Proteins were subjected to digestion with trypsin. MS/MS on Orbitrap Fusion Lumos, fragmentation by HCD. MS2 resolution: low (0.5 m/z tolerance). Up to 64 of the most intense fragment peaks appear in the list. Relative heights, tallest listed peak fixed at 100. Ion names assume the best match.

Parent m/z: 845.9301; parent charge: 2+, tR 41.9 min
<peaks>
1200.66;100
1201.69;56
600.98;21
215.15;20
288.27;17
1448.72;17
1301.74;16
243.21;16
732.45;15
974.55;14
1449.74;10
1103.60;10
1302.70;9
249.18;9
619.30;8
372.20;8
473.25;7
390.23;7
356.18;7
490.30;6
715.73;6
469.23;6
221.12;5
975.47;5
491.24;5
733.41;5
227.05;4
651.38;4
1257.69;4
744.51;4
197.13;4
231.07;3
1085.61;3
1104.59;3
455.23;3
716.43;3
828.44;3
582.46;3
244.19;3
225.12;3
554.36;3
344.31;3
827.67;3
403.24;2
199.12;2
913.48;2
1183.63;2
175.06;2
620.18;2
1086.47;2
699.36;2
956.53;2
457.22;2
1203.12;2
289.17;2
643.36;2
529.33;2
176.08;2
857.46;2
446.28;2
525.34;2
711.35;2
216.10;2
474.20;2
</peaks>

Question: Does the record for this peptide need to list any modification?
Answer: Nope.

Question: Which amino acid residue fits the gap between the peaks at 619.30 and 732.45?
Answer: Spacing 113.15 -> leucine or isoleucine (L/I), residue mass 113.08.

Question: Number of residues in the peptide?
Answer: It has 14 residues.

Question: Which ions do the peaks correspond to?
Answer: 175.06 = y1 +R; 288.27 = y2 +L; 403.24 = y3 +D; 490.30 = y4 +S; 619.30 = y5 +E; 732.45 = y6 +L; 974.55 = y8 +EI; 1103.60 = y9 +E; 1200.66 = y10 +P; 600.98 = y10^2; 1301.74 = y11 +T; 651.38 = y11^2; 1448.72 = y12 +F; 243.21 = b2 +EI; 390.23 = b3 +F; 491.24 = b4 +T; 956.53 = y8-18; 1085.61 = y9-18; 225.12 = b2-18; 372.20 = b3-18; 699.36 = b6-18; 215.15 = a2; 620.18 = y5 iso1; 733.41 = y6 iso1; 975.47 = y8 iso1; 1086.47 = y9-18 iso1; 1104.59 = y9 iso1; 1302.70 = y11 iso1; 1449.74 = y12 iso1

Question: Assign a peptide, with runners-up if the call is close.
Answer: EIFTPEEILESDLR [near certain, 99%]

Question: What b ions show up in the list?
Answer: b2, b3 and b4.

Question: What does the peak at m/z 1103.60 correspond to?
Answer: m/z 1103.60, ion y9, the last 9 residues (EEILESDLR), charge 1+.

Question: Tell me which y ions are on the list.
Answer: y1, y2, y3, y4, y5, y6, y8, y9, y10, y11 and y12.